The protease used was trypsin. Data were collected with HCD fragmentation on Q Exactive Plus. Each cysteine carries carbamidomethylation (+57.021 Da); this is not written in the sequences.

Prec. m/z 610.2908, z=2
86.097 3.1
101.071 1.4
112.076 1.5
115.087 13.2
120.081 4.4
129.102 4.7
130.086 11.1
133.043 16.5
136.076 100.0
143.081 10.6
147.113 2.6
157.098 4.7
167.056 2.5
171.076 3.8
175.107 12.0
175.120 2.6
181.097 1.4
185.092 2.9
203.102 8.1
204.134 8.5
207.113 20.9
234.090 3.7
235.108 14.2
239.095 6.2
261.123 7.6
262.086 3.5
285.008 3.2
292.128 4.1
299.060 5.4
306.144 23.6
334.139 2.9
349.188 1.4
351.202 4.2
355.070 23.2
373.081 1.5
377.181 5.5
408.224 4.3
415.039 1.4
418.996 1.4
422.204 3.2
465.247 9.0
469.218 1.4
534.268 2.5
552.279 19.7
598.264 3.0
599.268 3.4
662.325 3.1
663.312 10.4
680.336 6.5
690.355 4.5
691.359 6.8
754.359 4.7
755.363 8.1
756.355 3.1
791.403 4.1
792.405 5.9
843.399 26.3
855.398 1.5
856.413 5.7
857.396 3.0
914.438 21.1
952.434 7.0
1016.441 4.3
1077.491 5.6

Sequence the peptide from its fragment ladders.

From precursor m/z 610.2908 and charge 2+, the neutral mass comes to 1218.567 Da.

In the y series, reading runs from the C-terminus and begins at water plus a proton (19.018):
y1 147.113: +128.095 = K
y2 204.134: +57.021 = G
y3 351.202: +147.068 = F
y4 408.224: +57.022 = G
y5 465.247: +57.023 = G
y6 552.279: +87.032 = S
y7 680.336: +128.057 = Q
y8 843.399: +163.063 = Y
y9 914.438: +71.039 = A
y10 1077.491: +163.053 = Y
Subtracting the last y ion from MH+: 142.08 = a mass that would fit A + A

b series, read from the N-terminus, beginning at a proton (1.007):
b2 143.081: +142.074 = a mass that would fit A + A
b3 306.144: +163.063 = Y
b4 377.181: +71.037 = A
b? 1016.441: +639.260 = an unassigned stretch
Taking water and the last b ion from MH+ leaves 185.12 = a gap (could be G + K, in either order)

Together the steps give (142.074 Da)YAYQSGGFGK, with each open stretch written as its mass.

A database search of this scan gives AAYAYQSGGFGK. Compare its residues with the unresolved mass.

AA weighs 142.074, for the gap of 142.074.
Whole peptide: calculated 1218.567 Da, measured 1218.567.

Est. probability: 0.99
What each peak is:
* 101.071 = Q immonium
* 115.087 = a2
* 120.081 = F immonium
* 129.102 = y1-18
* 130.086 = y1-17
* 136.076 = Y immonium
* 143.081 = b2
* 147.113 = y1
* 204.134 = y2
* 207.113 = int AY-28
* 235.108 = int AY
* 292.128 = int YQ
* 306.144 = b3
* 349.188 = a4
* 351.202 = y3
* 377.181 = b4
* 408.224 = y4
* 422.204 = y8^2
* 465.247 = y5
* 534.268 = y6-18
* 552.279 = y6
* 662.325 = y7-18
* 663.312 = y7-17
* 680.336 = y7
* 843.399 = y8
* 914.438 = y9
* 1016.441 = b10
* 1077.491 = y10